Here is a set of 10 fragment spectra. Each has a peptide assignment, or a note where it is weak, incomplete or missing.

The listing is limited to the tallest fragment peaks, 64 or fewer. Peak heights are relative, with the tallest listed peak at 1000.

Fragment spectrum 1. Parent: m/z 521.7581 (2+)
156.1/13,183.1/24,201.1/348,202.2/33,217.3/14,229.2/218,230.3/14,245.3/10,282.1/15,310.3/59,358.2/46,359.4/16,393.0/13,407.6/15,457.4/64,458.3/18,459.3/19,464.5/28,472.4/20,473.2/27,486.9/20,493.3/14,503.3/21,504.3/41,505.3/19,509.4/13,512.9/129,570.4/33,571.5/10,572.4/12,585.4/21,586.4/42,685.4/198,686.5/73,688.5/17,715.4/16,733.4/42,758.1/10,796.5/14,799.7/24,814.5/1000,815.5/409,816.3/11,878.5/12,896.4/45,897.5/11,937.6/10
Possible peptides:
1. DLEDLFYK (high, 98%)
Precursor error: -0.2 ppm
Marked peaks: a2 = 201.1; b2 = 229.2; y2 = 310.3; b3 = 358.2; b3 isotope = 359.4; y3 = 457.4; y3 isotope = 458.3; y7²⁺ = 464.5; b4 = 473.2; parent-H2O²⁺ = 512.9; y4 = 570.4; y4 isotope = 571.5; b5 = 586.4; y5 = 685.4; y5 isotope = 686.5; b6 = 733.4; y6 = 814.5; y6 isotope = 815.5; b7 = 896.4; b7 isotope = 897.5

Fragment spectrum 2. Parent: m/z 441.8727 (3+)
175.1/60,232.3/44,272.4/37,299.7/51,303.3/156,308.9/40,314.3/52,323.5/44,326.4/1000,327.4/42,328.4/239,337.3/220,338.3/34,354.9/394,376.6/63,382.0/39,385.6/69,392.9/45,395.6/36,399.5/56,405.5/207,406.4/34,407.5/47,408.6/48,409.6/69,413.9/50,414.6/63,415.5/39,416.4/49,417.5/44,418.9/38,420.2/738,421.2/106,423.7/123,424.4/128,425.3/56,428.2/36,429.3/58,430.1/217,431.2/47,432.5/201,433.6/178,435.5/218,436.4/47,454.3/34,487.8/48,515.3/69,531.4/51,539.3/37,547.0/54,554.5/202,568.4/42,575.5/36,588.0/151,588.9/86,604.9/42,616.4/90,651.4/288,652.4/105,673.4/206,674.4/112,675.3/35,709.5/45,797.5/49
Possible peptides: unassigned

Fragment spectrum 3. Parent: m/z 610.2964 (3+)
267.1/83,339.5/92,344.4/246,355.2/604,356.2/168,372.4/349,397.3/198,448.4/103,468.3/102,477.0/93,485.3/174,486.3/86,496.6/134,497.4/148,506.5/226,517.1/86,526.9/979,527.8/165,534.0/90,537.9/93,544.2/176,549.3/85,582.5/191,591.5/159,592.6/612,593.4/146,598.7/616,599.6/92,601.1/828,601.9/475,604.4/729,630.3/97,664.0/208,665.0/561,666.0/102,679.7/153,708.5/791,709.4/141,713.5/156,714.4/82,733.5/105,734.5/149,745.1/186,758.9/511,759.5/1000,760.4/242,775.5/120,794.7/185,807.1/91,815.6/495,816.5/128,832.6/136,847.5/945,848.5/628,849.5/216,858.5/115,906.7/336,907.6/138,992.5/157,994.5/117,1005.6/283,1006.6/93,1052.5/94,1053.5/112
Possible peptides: unknown

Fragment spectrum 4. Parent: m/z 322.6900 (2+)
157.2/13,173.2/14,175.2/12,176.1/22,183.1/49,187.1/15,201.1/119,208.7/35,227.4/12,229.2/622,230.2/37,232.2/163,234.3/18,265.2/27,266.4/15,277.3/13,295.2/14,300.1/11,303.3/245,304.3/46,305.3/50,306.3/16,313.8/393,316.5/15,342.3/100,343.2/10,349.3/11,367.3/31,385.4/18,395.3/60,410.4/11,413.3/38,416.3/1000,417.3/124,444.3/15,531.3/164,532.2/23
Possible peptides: no confident match

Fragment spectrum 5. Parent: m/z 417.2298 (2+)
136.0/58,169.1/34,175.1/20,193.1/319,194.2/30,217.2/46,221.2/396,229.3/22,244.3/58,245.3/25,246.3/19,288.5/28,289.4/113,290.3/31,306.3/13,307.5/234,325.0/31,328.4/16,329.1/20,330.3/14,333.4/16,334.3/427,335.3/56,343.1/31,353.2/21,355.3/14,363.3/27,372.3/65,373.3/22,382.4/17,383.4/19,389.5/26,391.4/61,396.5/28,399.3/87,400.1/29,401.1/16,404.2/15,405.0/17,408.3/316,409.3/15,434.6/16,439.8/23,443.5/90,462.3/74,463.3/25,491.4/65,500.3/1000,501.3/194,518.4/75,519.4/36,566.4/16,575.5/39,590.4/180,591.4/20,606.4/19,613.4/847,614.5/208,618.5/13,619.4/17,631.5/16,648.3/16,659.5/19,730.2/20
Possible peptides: none found

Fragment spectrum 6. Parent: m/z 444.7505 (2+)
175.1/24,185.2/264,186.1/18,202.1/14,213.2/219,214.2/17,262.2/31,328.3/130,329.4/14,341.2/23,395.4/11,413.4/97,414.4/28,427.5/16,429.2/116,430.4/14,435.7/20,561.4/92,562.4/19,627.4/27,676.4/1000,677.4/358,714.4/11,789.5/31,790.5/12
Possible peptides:
1. VIDIWSR (fairly high, 85%)
Precursor error: -0.1 ppm
Marked peaks: y1 = 175.1; a2 = 185.2; b2 = 213.2; y2 = 262.2; b3 = 328.3; a4 = 413.4; y4 = 561.4; y4 isotope = 562.4; b5 = 627.4; y5 = 676.4; y5 isotope = 677.4; b6 = 714.4; y6 = 789.5; y6 isotope = 790.5

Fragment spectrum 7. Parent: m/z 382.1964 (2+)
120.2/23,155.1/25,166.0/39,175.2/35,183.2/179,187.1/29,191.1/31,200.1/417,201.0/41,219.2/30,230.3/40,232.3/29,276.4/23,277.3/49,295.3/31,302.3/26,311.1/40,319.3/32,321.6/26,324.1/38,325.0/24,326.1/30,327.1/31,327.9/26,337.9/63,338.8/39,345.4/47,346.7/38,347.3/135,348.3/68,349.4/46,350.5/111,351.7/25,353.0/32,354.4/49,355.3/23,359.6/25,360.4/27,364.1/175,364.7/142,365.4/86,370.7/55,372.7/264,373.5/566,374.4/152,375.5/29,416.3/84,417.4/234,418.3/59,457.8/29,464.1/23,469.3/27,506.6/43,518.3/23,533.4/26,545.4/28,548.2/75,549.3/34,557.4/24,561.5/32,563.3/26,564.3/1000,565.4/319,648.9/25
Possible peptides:
1. AQFGGQR (medium, 70%)
Marked peaks: imm F = 120.2; y1 = 175.2; b2-NH3 = 183.2; b2 = 200.1; a3 = 319.3; b3 = 347.3; y3 = 360.4; parent-H2O²⁺ = 373.5; y4 = 417.4; y4 isotope = 418.3; y5 = 564.3; y5 isotope = 565.4

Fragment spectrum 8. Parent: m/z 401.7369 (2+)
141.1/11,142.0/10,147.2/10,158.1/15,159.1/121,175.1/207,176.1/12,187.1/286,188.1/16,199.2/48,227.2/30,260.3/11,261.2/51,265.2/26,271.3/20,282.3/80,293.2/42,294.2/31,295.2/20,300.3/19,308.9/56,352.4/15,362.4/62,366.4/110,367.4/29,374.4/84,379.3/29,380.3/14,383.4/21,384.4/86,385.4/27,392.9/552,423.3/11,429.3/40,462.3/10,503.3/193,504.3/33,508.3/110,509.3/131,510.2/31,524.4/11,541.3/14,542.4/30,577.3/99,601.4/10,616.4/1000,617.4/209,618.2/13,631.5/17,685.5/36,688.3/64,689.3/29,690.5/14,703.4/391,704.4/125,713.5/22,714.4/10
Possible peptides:
1. VSLELGGK (fairly high, 90%)
Precursor error: -0.5 ppm
Marked peaks: a2 = 159.1; b2 = 187.1; y3 = 261.2; b3-H2O = 282.3; y6²⁺ = 308.9; y4 = 374.4; parent-H2O²⁺ = 392.9; b4 = 429.3; y5 = 503.3; y5 isotope = 504.3; b5 = 542.4; y6 = 616.4; y6 isotope = 617.4; y7-H2O = 685.5; y7 = 703.4; y7 isotope = 704.4

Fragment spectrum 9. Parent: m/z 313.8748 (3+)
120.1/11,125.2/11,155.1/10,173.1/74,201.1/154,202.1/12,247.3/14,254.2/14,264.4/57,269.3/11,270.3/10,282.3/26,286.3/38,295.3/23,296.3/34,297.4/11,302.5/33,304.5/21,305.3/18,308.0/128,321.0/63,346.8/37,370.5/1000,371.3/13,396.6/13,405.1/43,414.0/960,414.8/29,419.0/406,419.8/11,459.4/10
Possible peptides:
1. LSIVPVRR (low, 60%)
Marked peaks: a2 = 173.1; b2 = 201.1; y4²⁺ = 264.4; a3 = 286.3; parent-H2O³⁺ = 308.0; y6²⁺ = 370.5; y7²⁺ = 414.0

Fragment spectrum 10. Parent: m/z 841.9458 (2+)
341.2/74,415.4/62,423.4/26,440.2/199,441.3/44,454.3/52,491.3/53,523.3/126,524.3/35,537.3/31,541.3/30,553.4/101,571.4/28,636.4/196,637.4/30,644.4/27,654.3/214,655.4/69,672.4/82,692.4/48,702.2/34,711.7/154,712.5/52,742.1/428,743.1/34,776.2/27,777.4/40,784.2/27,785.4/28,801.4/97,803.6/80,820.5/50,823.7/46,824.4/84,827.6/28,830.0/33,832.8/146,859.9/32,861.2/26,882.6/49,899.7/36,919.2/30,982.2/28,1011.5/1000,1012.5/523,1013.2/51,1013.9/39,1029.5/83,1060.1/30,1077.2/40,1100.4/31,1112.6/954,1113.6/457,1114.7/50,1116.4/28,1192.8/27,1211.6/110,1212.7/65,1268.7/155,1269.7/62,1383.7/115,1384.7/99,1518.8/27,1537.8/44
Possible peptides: unassigned

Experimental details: The protease here was trypsin. Fragment tolerance: 0.5 m/z.